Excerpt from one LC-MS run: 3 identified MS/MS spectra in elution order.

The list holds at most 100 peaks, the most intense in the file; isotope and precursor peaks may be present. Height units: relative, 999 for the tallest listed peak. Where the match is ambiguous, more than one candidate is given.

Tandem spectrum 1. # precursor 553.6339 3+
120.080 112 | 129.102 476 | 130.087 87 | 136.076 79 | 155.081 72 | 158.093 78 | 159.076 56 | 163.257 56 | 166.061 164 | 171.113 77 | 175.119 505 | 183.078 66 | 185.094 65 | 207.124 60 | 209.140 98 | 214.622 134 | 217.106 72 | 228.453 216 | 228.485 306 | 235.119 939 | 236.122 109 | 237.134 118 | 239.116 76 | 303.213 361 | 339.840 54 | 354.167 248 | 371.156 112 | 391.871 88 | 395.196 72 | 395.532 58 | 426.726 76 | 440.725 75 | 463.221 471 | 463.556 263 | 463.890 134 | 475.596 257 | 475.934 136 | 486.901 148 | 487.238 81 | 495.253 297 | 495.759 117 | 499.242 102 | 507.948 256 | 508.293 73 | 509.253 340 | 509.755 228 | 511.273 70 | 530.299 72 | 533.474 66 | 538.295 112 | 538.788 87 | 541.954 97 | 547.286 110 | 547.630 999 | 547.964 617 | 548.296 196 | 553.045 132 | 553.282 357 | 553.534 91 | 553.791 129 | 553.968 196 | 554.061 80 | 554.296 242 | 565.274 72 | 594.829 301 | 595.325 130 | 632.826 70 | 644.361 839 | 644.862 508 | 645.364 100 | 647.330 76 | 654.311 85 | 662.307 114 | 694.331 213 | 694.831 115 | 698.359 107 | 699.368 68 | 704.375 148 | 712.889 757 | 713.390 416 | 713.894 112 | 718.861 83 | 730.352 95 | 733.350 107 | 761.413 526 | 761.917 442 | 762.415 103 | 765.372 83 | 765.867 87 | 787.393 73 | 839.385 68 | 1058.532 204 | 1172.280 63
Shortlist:
* HPHVLPYRENLQR, 99%
Order taken from the database: L5-E9, N10-Q12
Fragment ions: 175.119 -> y(1) +R, 530.299 -> y(4) +NLQ, 594.829 -> y(9)^2, 644.361 -> y(10)^2 +V, 712.889 -> y(11)^2 +H, 475.596 -> y(11)^3, 761.413 -> y(12)^2 +P, 507.948 -> y(12)^3, 235.119 -> b(2) +HP, 158.093 -> y(1)-17, 1058.532 -> y(8)-17, 704.375 -> y(11)-17^2, 217.106 -> b(2)-18, 354.167 -> b(3)-18, 207.124 -> a(2), 547.630 -> p-18^3, 209.140 -> int HV-28, 237.134 -> int HV, 136.076 -> imm(Y), 236.122 -> b(2) iso1, 475.934 -> y(11)^3 iso1, 547.964 -> p-18^3 iso1, 548.296 -> p-18^3 iso2, 595.325 -> y(9)^2 iso1, 644.862 -> y(10)^2 iso1, 645.364 -> y(10)^2 iso2, 713.390 -> y(11)^2 iso1, 713.894 -> y(11)^2 iso2, 761.917 -> y(12)^2 iso1, 762.415 -> y(12)^2 iso2

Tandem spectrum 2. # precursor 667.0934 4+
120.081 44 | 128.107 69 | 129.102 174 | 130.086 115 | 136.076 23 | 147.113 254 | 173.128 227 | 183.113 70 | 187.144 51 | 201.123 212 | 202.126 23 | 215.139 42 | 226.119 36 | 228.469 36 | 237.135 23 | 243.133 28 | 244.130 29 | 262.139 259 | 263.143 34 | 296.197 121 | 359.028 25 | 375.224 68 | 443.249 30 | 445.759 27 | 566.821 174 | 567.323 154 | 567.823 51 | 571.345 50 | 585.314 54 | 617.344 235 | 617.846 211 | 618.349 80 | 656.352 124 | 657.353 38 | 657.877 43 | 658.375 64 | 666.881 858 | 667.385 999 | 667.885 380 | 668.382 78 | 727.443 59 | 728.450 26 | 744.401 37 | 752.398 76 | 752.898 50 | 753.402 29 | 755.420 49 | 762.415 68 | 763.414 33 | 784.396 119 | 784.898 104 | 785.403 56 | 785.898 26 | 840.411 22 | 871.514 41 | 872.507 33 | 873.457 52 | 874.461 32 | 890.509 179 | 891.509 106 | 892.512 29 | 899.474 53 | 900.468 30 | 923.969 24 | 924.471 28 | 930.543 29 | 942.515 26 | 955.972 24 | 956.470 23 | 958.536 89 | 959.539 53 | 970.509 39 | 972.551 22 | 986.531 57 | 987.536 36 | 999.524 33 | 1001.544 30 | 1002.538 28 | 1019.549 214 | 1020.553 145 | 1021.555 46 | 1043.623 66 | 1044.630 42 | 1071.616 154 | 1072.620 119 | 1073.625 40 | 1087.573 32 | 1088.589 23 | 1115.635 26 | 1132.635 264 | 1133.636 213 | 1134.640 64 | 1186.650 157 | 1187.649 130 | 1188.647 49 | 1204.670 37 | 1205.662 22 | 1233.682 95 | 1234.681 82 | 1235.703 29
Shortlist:
* RLWEAVSGAQPVGREEVEHM[Oxidation]IQK, 90%
Order taken from the database: R1-E4, S7-G8, P11-Q22
Fragment ions: 147.113 -> y(1) +K, 784.396 -> y(13)^2, 955.972 -> y(17)^2, 585.314 -> b(4), 656.352 -> b(5) +A, 755.420 -> b(6) +V, 899.474 -> b(8) +SG, 970.509 -> b(9) +A, 840.411 -> b(22)^3, 129.102 -> y(1)-18, 130.086 -> y(1)-17, 752.398 -> y(13)-64^2, 923.969 -> y(17)-64^2, 942.515 -> a(9), 657.353 -> b(5) iso1, 752.898 -> y(13)-64^2 iso1, 753.402 -> y(13)-64^2 iso2, 784.898 -> y(13)^2 iso1, 785.403 -> y(13)^2 iso2, 785.898 -> y(13)^2 iso3, 924.471 -> y(17)-64^2 iso1, 956.470 -> y(17)^2 iso1
Looks chimeric with: VTLEYRPVIDK [z=2] - 201.123 -> b(2), 262.139 -> y(2), 375.224 -> y(3), 443.249 -> b(4), 571.345 -> y(5), 727.443 -> y(6), 762.415 -> b(6), 890.509 -> y(7), 958.536 -> b(8), 1019.549 -> y(8), 1071.616 -> b(9), 1132.635 -> y(9), 1186.650 -> b(10), 1233.682 -> y(10)

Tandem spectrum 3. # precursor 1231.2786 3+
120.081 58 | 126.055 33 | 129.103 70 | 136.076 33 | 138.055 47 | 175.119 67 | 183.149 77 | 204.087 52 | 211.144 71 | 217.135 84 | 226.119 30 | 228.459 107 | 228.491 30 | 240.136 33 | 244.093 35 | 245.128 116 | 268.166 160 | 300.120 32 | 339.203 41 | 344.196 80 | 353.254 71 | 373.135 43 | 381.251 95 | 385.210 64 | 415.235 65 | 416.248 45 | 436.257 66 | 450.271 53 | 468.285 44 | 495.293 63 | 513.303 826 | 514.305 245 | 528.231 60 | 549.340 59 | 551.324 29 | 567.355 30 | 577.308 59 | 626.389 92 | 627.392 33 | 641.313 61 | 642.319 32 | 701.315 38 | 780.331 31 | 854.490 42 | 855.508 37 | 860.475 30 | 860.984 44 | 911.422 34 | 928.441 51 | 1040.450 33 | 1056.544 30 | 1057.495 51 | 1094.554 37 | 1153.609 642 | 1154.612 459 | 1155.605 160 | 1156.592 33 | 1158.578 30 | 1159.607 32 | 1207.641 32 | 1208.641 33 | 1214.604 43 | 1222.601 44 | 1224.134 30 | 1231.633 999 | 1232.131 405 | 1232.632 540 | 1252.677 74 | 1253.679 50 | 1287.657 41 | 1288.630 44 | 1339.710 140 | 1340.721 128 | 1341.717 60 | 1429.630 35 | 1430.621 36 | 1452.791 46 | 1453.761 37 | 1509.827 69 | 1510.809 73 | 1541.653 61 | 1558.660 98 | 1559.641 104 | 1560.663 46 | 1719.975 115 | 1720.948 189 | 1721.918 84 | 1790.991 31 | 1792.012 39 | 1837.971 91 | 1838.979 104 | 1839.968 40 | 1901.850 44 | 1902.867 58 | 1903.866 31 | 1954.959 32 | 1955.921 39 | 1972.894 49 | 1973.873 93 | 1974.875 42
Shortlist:
* EKNEAENLEENEEPFVAPLGLSVPSDVELPPTAK, 99%
Order taken from the database: E1-E6, N7-L8, E10-E12, P14-V16, P18-L19, S25-D26, V27-E28, P31-K34
Fragment ions: 416.248 -> y(4), 513.303 -> y(5) +P, 626.389 -> y(6) +L, 854.490 -> y(8) +VE, 1056.544 -> y(10) +SD, 1153.609 -> y(11) +P, 577.308 -> y(11)^2, 1252.677 -> y(12) +V, 1339.710 -> y(13) +S, 1452.791 -> y(14) +L, 1509.827 -> y(15) +G, 1719.975 -> y(17) +PL, 860.475 -> y(17)^2, 1790.991 -> y(18) +A, 701.315 -> b(6), 928.441 -> b(8) +NL, 1057.495 -> b(9) +E, 1429.630 -> b(12) +ENE, 1558.660 -> b(13) +E, 1901.850 -> b(16) +PFV, 1972.894 -> b(17) +A, 129.103 -> y(1)-18, 495.293 -> y(5)-18, 240.136 -> b(2)-18, 911.422 -> b(8)-17, 1040.450 -> b(9)-17, 1541.653 -> b(13)-17, 344.196 -> a(3), 183.149 -> int PL-28, 211.144 -> int PL, 217.135 -> int PF-28, 244.093 -> int NE, 245.128 -> int PF, 268.166 -> int VAP, 300.120 -> int PSD, 339.203 -> int APLG, 373.135 -> int EEN, 381.251 -> int VAPL, 415.235 -> int PFVA, 468.285 -> int PLGLS, 528.231 -> int PSDVE, 567.355 -> int PLGLSV, 641.313 -> int PSDVEL, 120.081 -> imm(F), 514.305 -> y(5) iso1, 627.392 -> y(6) iso1, 642.319 -> int PSDVEL iso1, 1154.612 -> y(11) iso1, 1155.605 -> y(11) iso2, 1253.679 -> y(12) iso1, 1340.721 -> y(13) iso1, 1341.717 -> y(13) iso2, 1430.621 -> b(12) iso1, 1902.867 -> b(16) iso1, 1903.866 -> b(16) iso2

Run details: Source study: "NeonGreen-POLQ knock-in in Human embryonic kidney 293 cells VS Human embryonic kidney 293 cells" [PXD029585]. Material from Homo sapiens was analysed. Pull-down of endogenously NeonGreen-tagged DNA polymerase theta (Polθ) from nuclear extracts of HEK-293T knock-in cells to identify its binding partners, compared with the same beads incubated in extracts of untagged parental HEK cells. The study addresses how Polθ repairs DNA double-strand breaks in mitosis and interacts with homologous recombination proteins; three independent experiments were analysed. Experimental condition: strain: HEK-293T; material: nuclear extract; extract: mNeonGreen-Trap immunoprecipitation. Digest: trypsin. Setup: Orbitrap Exploris 480, HCD.